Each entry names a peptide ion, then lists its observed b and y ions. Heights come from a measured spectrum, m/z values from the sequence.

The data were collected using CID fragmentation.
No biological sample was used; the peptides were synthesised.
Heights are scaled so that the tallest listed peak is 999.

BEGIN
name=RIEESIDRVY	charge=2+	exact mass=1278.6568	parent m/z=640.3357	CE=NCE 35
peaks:
• 500.265/999 "b8++"
• 843.421/859 "b7+"
• 437.251/799 "y3+"
• 549.799/719 "b9++"
• 528.278/280 "b4+"
• 752.394/270 "y6+"
• 881.436/190 "y7+"
• 399.235/170 "b3+"
• 1098.590/150 "b9+"
• 728.394/130 "b6+"
• 1010.479/110 "y8+"
• 1123.563/110 "y9+"
• 615.310/100 "b5+"
• 441.222/90 "y7++"
• 552.278/60 "y4+"
• 182.081/40 "y1+"
• 505.743/40 "y8++"
• 665.362/40 "y5+"
• 270.192/30 "b2+"
• 281.150/30 "y2+"
• 376.701/20 "y6++"
• 562.285/20 "y9++"
• 422.214/10 "b7++"
• 999.522/10 "b8+"
END

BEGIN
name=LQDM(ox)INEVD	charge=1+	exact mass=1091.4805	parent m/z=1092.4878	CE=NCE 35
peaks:
• 959.450/999 "b8+"
• 860.382/490 "b7+"
• 731.339/100 "b6+"
• 617.296/80 "b5+"
• 736.318/60 "y6+"
• 589.283/40 "y5+"
• 357.177/20 "b3+"
• 504.212/20 "b4+"
END

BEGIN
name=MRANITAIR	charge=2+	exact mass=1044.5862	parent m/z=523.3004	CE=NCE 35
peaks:
• 758.452/999 "y7+"
• 871.482/440 "b8+"
• 175.119/250 "y1+"
• 687.415/230 "y6+"
• 460.288/220 "y4+"
• 288.203/150 "y2+"
• 573.372/100 "y5+"
• 359.240/70 "y3+"
• 457.780/70 "y8++"
• 473.229/60 "b4+"
• 586.313/50 "b5+"
• 344.184/20 "b6++"
• 379.703/20 "b7++"
• 436.245/20 "b8++"
END

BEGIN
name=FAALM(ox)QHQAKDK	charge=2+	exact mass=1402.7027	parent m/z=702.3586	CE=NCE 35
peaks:
• 629.306/999 "b11++"
• 593.306/490 "y10++"
• 1142.578/400 "b10+"
• 726.389/240 "y6+"
• 589.330/230 "y5+"
• 1001.483/230 "y8+"
• 1014.483/230 "b9+"
• 557.787/220 "y9++"
• 1257.604/220 "b11+"
• 571.792/210 "b10++"
• 815.387/200 "b7+"
• 461.272/180 "y4+"
• 854.448/170 "y7+"
• 262.140/160 "y2+"
• 943.445/150 "b8+"
• 290.150/130 "b3+"
• 390.235/110 "y3+"
• 501.245/100 "y8++"
• 507.745/100 "b9++"
• 219.113/60 "b2+"
• 678.328/60 "b6+"
• 1185.604/60 "y10+"
• 1256.642/60 "y11+"
• 1114.567/50 "y9+"
• 403.234/40 "b4+"
• 472.226/40 "b8++"
• 427.728/20 "y7++"
• 550.269/20 "b5+"
• 408.197/10 "b7++"
END

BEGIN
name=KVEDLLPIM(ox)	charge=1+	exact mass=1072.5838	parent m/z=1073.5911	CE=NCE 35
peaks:
• 698.408/999 "b6+"
• 908.545/340 "b8+"
• 376.190/90 "y3+"
• 472.240/50 "b4+"
• 489.274/40 "y4+"
• 585.324/40 "b5+"
• 795.461/30 "b7+"
• 602.358/20 "y5+"
• 357.213/10 "b3+"
END

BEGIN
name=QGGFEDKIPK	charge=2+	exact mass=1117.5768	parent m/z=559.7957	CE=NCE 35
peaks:
• 244.166/999 "y2+"
• 875.426/637 "b8+"
• 485.345/512 "y4+"
• 762.342/412 "b7+"
• 243.109/375 "b3+"
• 876.483/325 "y7+"
• 467.256/275 "y8++"
• 600.372/212 "y5+"
• 634.247/200 "b6+"
• 357.250/187 "y3+"
• 729.414/187 "y6+"
• 486.743/175 "b9++"
• 438.217/125 "b8++"
• 495.766/125 "y9++"
• 933.504/100 "y8+"
• 972.479/100 "b9+"
• 990.525/87 "y9+"
• 300.689/62 "y5++"
• 519.220/62 "b5+"
• 390.177/50 "b4+"
• 438.745/50 "y7++"
• 186.087/25 "b2+"
• 381.674/25 "b7++"
• 365.211/12 "y6++"
END